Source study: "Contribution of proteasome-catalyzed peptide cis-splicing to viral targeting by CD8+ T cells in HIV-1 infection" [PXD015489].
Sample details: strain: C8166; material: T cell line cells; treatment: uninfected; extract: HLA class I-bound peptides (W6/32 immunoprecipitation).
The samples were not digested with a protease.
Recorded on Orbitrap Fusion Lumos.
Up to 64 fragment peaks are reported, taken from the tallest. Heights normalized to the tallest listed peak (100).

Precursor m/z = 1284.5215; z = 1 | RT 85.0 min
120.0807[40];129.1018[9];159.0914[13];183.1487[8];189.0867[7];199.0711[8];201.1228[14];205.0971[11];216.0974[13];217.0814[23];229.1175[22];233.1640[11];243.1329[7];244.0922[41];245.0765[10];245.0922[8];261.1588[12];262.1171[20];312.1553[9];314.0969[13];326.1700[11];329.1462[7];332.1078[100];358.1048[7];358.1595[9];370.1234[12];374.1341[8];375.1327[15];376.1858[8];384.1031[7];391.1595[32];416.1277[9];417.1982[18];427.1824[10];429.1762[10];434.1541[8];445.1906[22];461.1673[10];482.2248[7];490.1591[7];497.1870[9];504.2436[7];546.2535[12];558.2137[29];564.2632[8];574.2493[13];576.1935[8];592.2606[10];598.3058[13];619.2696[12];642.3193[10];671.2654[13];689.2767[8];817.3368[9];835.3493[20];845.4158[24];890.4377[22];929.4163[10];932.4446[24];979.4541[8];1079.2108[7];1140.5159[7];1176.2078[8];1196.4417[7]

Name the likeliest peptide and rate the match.
SEDLFNEMNW, probability 90%; else DTDIFNEWMN, probability 10%

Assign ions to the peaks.
  120.08 imm(F)
  159.09 imm(W)
  189.09 a2
  205.10 y1
  217.08 b2
  332.11 b3
  358.16 internal-EDL
  375.13 internal-NEM
  376.19 internal-DLF
  391.16 internal-FNE
  417.20 a4
  445.19 b4
  504.24 internal-LFNE
  564.26 a5
  574.25 b5-H2O
  592.26 b5
  689.28 b6-NH3
  817.34 b7-H2O
  835.35 b7

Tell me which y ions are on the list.
y1.

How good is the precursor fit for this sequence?
The deviation from the calculated m/z of 1284.5201 is +1.1 ppm.